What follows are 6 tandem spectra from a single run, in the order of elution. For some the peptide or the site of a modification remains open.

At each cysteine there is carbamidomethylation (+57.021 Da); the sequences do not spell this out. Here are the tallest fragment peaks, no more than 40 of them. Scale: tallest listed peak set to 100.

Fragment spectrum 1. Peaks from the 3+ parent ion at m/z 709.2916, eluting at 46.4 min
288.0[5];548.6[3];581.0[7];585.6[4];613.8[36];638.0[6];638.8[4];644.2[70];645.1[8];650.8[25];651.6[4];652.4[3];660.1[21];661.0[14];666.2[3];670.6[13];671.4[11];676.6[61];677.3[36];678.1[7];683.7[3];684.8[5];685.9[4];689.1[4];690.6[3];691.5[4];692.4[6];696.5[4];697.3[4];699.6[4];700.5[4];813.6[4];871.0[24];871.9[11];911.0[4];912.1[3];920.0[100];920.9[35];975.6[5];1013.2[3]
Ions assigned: y10 2+ (684.8), y14 2+ (920.0), y14 3+ (613.8), y16 2+ (1013.2), b3 (288.0), y11-H3PO4 2+ (700.5), y14-H3PO4 2+ (871.0), y15-H2O 3+ (650.8), precursor-H3PO4 3+ (676.6)
Candidate: TGEPDEEEGTFRS(+79.97)S(+79.97)IRR (50%); else TGEPDEEEGT(+79.97)FRSS(+79.97)IRR (20%); else TGEPDEEEGT(+79.97)FRS(+79.97)SIRR (20%)
Positional isomers that this scan does not fully resolve.

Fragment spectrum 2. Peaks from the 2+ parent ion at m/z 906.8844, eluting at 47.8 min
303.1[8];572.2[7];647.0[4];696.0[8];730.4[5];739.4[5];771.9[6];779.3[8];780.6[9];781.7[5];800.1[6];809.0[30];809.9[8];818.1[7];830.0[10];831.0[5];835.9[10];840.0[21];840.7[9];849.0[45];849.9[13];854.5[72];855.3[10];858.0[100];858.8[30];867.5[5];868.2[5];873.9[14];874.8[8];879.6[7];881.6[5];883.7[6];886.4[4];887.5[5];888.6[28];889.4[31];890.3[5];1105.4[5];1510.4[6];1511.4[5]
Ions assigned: y2 (303.1), y5 (572.2), y6 (739.4), y9 (1105.4), y12 2+ (696.0), y13 2+ (779.3), y14 2+ (830.0), b14 (1510.4), y12-H3PO4 2+ (647.0), y13-H3PO4 2+ (730.4), y14-H3PO4 2+ (780.6), precursor-H3PO4 2+ (858.0), b14 isotope (1511.4)
Candidate: GPTS(+79.97)PSTPRIS(+79.97)PGDQR (80%)

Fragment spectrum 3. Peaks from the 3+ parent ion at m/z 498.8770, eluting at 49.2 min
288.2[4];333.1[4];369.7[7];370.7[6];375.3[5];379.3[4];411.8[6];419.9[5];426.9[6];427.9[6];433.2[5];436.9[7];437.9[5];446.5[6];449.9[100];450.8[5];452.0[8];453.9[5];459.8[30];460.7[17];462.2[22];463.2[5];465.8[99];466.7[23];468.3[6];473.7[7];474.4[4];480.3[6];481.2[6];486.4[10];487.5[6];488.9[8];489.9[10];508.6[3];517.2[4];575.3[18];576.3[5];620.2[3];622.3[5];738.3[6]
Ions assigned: y3 (333.1), y4 (462.2), y5 (575.3), y6 (738.3), y6 2+ (369.7), y7 2+ (426.9), b7-H3PO4 2+ (411.8), b8-H3PO4 2+ (468.3), precursor-H3PO4 3+ (465.8), y4 isotope (463.2), y5 isotope (576.3)
Candidate: S(+79.97)KSEMNYIEGEK (50%); else SKS(+79.97)EMNYIEGEK (35%)
Positional isomers that this scan does not fully resolve.

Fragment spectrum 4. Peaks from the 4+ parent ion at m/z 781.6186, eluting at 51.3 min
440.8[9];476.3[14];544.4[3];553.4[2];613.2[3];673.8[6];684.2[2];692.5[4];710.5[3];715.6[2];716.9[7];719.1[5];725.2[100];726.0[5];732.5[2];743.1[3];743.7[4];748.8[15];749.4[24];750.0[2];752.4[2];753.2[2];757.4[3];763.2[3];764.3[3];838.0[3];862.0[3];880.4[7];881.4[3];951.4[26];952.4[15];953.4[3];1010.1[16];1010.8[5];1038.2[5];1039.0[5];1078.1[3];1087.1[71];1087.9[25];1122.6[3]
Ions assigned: y16 2+ (862.0), y19 2+ (1010.1), y21 2+ (1087.1), y21 3+ (725.2), y22 2+ (1122.6), y22 3+ (748.8), b7 (613.2), b10 (880.4), b10 2+ (440.8), b11 (951.4), b11 2+ (476.3), b13 2+ (553.4), b10 isotope (881.4), b11 isotope (952.4)
Candidate: KAEAAAAPAVAPGPAQPGHVS(+79.97)PTPATTS(+79.97)PGEK (40%); else KAEAAAAPAVAPGPAQPGHVS(+79.97)PT(+79.97)PATTSPGEK (20%); else KAEAAAAPAVAPGPAQPGHVSPT(+79.97)PATTS(+79.97)PGEK (10%); else KAEAAAAPAVAPGPAQPGHVSPTPAT(+79.97)TS(+79.97)PGEK (5%)
Positional isomers that this scan does not fully resolve.

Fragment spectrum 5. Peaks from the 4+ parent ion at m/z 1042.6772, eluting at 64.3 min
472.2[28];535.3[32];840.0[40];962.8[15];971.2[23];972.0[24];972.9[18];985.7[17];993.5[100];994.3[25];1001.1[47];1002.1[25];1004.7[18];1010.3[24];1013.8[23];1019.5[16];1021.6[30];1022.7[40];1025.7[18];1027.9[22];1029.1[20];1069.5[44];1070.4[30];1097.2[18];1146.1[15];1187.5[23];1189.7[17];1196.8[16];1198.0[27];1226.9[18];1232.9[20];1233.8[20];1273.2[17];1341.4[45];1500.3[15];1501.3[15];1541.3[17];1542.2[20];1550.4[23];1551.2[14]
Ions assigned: y4 (472.2), y9 (1069.5), y9 2+ (535.3), y20 2+ (1146.1), y21 2+ (1196.8), b22 2+ (1198.0), b23 2+ (1226.9), b28 2+ (1550.4), y21-H2O 2+ (1187.5), b16-H3PO4 2+ (840.0), b28-H3PO4 2+ (1501.3), b28-H2O 2+ or b28-NH3 2+ (1541.3), y9 isotope (1070.4)
Candidate: ETEVS(+79.97)KGSAES(+79.97)PDEGITTTEGEGECEQTPEELEPVEK (10%); else ETEVSKGS(+79.97)AES(+79.97)PDEGITTTEGEGECEQTPEELEPVEK (10%); else ET(+79.97)EVSKGSAES(+79.97)PDEGITTTEGEGECEQTPEELEPVEK (5%)
Positional isomers that this scan does not fully resolve.

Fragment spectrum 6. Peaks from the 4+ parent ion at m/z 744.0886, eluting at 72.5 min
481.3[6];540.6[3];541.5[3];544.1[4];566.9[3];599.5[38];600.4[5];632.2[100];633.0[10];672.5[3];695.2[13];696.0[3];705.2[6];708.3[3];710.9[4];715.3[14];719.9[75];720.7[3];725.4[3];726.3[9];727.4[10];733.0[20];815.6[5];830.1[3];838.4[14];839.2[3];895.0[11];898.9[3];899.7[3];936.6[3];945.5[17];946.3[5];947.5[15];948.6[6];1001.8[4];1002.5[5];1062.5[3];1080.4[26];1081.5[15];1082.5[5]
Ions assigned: y15 2+ (815.6), y17 2+ (947.5), y17 3+ (632.2), b4 (481.3), b9 (1080.4), b6-H2O (705.2), b9-H2O (1062.5), b12-H3PO4 2+ (672.5), y17-H3PO4 3+ or y16 3+ (599.5), precursor-H3PO4 4+ (719.9), b9 isotope (1081.5)
Candidate: EVHDELEDLPS(+79.97)PPPPLSPPPTTS(+79.97)PHK (45%); else EVHDELEDLPS(+79.97)PPPPLS(+79.97)PPPTTSPHK (30%); else EVHDELEDLPS(+79.97)PPPPLSPPPTT(+79.97)SPHK (5%)
Positional isomers that this scan does not fully resolve.

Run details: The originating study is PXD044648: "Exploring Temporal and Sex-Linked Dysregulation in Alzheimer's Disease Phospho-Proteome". The biological source of the sample is Mus musculus. Global hippocampal phosphoproteome profiling of the 5XFAD familial Alzheimer's disease mouse model versus wild-type mice across three ages (three, six and nine months) with equal numbers of males and females. These runs belong to the nine-month time point. Sample details: material: hippocampus; time: 9 months of age; extract: TiO2-enriched phosphopeptides. Proteolysis was carried out with trypsin. Spectra were recorded on LTQ Orbitrap Elite using CID fragmentation. Expect fragment mass errors of up to 0.5 m/z.